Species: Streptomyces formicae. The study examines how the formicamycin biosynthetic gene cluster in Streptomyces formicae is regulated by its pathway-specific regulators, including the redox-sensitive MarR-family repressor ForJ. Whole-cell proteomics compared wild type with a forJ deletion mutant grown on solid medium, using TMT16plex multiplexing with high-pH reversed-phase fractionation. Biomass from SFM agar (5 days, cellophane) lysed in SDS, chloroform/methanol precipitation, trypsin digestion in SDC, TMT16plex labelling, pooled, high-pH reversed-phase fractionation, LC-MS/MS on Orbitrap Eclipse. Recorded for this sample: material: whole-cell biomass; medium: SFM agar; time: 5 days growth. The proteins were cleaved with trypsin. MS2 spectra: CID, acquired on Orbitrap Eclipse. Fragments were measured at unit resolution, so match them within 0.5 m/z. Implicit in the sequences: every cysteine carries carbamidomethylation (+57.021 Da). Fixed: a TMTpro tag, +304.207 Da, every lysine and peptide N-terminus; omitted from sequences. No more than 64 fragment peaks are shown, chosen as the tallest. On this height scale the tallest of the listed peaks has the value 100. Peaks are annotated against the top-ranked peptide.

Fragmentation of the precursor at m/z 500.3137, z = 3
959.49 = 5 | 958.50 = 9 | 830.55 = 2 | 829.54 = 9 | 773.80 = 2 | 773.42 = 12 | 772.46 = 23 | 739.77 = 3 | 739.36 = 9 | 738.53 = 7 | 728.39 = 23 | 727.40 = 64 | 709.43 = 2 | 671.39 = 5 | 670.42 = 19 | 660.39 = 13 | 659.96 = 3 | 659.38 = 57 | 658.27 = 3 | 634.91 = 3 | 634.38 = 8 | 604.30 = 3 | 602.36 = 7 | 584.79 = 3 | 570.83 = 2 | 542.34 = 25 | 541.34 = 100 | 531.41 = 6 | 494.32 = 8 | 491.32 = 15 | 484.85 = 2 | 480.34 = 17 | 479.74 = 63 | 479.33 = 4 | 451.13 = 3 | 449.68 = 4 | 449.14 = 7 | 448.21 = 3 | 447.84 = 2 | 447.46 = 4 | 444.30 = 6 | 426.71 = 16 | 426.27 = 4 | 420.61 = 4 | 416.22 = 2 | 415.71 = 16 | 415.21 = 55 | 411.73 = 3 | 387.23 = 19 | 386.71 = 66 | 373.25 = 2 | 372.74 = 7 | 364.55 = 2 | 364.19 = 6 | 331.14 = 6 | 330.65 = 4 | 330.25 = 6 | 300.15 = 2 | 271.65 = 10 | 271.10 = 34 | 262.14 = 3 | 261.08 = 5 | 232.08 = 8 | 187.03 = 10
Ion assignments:
  232.08 y2 +GR
  331.14 y3 +V
  444.30 y4 +L
  541.34 y5 +P
  271.10 y5(2+)
  670.42 y6 +E
  727.40 y7 +G
  364.19 y7(2+)
  449.14 y9(2+) +GI
  484.85 y10(2+) +A
  531.41 b2 +LL
  602.36 b3 +A
  659.38 b4 +G
  772.46 b5 +I
  386.71 b5(2+)
  829.54 b6 +G
  415.21 b6(2+)
  958.50 b7 +E
  479.74 b7(2+)
  584.79 b9(2+) +PL
  634.38 b10(2+) +V
  426.27 y4-H2O
  542.34 y5 iso1
  671.39 y6 iso1
  728.39 y7 iso1
  773.42 b5 iso1
  830.55 b6 iso1
  959.49 b7 iso1
Plausible peptides:
1) LLAGIGEPLVGR (confidence 0.99)
Elemental formula: C62[13C]7H120N16[15N]2O18; Share of listed intensity explained: 74%; Backbone bonds with an ion: 9 of 11; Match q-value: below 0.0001